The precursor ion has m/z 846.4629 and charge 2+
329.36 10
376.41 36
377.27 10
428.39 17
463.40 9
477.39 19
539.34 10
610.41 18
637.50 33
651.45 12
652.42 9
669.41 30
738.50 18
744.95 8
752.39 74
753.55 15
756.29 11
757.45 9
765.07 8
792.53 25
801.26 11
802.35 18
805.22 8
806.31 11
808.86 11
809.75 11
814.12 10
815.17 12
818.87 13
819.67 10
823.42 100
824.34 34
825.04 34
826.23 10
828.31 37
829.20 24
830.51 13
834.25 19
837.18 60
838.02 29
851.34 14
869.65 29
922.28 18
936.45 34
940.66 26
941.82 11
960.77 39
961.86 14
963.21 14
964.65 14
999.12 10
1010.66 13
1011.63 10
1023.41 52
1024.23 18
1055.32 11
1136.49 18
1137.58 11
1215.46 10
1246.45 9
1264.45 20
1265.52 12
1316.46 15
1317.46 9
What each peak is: 376.41 y1, 477.39 y2, 637.50 y3, 752.39 y4, 823.42 y5, 936.45 y6, 1023.41 y7, 1136.49 y8, 329.36 b3, 428.39 b4, 669.41 b6, 756.29 b7, 869.65 b8, 940.66 b9, 1215.46 b11, 806.31 y5-NH3, 539.34 b5-NH3, 651.45 b6-H2O, 738.50 b7-H2O, 837.18 p-H2O²⁺, 377.27 y1 13C, 753.55 y4 13C, 824.34 y5 13C, 941.82 b9 13C, 1024.23 y7 13C, 1137.58 y8 13C
Call: SQLVQLSLADC[Carbamidomethyl]TK[TMT6plex] - 0.99
Modifications: carbamidomethylation on C11 and a TMT 6/10/11-plex tag on K13 | Molecular formula: C69[13C]4H127N18[15N]O24S | Theoretical neutral mass: 1690.9127 Da | Share of listed intensity explained: 55% | Cleavages seen: 10 of 12 | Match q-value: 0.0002 | Protein's organism: Mus musculus | Measured neutral mass: 1690.911 Da | Order not fixed by the main ion series: S1-L3

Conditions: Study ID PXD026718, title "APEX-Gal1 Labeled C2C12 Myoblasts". The sample was taken from Mus musculus. Peptides were generated by digestion with trypsin. Recorded with CID fragmentation (instrument: Orbitrap Fusion). Fragments were measured at unit resolution, so match them within 0.5 m/z.